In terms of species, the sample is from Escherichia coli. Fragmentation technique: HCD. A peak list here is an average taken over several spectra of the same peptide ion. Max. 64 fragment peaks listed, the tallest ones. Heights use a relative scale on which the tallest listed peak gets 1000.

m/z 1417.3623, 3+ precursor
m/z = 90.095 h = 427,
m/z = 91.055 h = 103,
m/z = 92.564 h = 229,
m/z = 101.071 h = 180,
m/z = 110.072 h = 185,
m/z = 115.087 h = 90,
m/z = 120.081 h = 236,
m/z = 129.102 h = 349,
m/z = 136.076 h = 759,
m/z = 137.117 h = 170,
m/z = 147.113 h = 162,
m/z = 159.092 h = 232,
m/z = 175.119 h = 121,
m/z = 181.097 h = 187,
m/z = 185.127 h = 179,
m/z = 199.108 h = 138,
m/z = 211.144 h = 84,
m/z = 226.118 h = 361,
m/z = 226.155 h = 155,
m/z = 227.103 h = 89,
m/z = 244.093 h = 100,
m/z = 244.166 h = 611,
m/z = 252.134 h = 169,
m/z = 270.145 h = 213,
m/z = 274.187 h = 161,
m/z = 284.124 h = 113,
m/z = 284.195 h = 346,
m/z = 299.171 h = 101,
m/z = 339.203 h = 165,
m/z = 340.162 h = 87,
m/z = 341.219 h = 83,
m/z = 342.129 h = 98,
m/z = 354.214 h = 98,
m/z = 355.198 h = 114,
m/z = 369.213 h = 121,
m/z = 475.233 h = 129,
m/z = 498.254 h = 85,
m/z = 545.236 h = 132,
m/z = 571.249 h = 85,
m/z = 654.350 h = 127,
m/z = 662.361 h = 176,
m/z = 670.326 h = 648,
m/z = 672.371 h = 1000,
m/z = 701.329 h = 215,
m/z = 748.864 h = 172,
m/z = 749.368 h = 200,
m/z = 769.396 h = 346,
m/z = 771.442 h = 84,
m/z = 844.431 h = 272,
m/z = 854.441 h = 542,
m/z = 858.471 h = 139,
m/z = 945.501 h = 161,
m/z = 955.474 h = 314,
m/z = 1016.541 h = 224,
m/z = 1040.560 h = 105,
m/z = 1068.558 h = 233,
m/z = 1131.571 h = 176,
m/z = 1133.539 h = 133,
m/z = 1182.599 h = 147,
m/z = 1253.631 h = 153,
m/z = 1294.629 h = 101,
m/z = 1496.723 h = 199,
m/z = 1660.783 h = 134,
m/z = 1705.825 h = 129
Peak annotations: 147.113: y1 +K, 244.166: y2 +P, 475.233: y4 +CQ, 701.329: y6 +PE, 1705.825: y14, 670.326: b7, 769.396: b8 +V, 955.474: b9 +W, 1068.558: b10 +L, 1182.599: b11 +N, 1253.631: b12 +A, 1496.723: b14 +NE, 748.864: b14++, 129.102: y1-H2O, 226.155: y2-H2O, 354.214: y3-H2O, 355.198: y3-NH3, 1040.560: a10, 252.134: PTA-H2O internal, 270.145: PTA internal, 299.171: LNA internal, 369.213: PTAV internal, 498.254: PTAVE internal, 101.071: imm(Q), 120.081: imm(F), 136.076: imm(Y), 159.092: imm(W), 749.368: b14++ isotope
Sequence: RLGGNGDVWLNANEYPTAVEFQLTQQTLNRYPECQPK, 90%
PTMs: none | Chemical formula: C187H285N53O59S | Calculated monoisotopic mass: 4249.0651 Da | Cleavages seen: 12 of 36 | Protein: Histidinol-phosphate aminotransferase (hisC, P06986) | Location: 25-61 | Organism: Escherichia coli | Stretches of unproven order: R1-D7, N13-E14, Y15-L23, T24-Y31, P32-E33, C34-Q35